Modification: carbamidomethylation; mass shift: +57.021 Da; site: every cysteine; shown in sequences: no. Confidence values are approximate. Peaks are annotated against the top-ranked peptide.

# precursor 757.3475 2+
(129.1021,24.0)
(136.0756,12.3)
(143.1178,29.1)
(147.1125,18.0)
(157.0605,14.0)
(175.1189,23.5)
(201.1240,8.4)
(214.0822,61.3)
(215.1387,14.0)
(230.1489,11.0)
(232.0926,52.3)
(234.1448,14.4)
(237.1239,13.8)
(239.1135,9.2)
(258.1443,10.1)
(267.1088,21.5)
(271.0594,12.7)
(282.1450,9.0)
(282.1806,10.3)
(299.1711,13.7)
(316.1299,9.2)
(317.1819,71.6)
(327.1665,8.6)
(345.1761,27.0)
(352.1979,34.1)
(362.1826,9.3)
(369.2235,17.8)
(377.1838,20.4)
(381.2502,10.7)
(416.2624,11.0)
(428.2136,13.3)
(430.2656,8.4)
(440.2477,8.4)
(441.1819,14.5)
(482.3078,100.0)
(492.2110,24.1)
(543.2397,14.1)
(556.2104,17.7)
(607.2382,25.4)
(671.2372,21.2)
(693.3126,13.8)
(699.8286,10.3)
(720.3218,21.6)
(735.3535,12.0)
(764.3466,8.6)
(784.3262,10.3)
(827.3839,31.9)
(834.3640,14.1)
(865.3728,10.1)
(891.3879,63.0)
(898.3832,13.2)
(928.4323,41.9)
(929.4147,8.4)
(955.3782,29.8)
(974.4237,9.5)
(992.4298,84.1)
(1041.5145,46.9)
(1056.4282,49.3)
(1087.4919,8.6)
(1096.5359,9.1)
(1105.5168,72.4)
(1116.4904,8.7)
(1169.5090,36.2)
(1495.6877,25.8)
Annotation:
  129.1021 y_1-H2O+
  147.1125 y_1+
  157.0605 b_2-H2O+
  214.0822 b_3-H2O+
  230.1489 y_2-CH4SO+
  232.0926 b_3+
  258.1443 SGI internal
  317.1819 a_4+
  327.1665 b_4-H2O+
  345.1761 b_4+
  377.1838 y_3-CH4SO+
  440.2477 b_5-H2O+
  441.1819 y_3+
  492.2110 y_4-CH4SO+
  556.2104 y_4+
  607.2382 y_5-CH4SO+
  671.2372 y_5+
  720.3218 y_6-CH4SO+
  784.3262 y_6+
  834.3640 y_7-CH4SO+
  891.3879 y_8-CH4SO+
  955.3782 y_8+
  992.4298 y_9-CH4SO+
  1056.4282 y_9+
  1105.5168 y_10-CH4SO+
  1169.5090 y_10+
Possible peptides:
- SSGILTGNIDDM[+15.9949]M[+15.9949]K | 0.99
Theoretical neutral mass: 1512.6800 Da
From protein: Peptidase M24 domain-containing protein (g.21673, A0A1B6EZL9)
Precursor neutral mass: 1512.680 Da
Order not shown by the fragments: S1-G3, G7-N8

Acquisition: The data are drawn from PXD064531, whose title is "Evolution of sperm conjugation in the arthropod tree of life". Sample conditions: organism: Cuerna striata; material: spermatostyles (pooled from several males); extract: SDS-PAGE gel slice, in-gel tryptic digest; fraction: gel slice 2. The peptides result from digestion with trypsin. Tandem mass spectra were obtained on Orbitrap Fusion Lumos.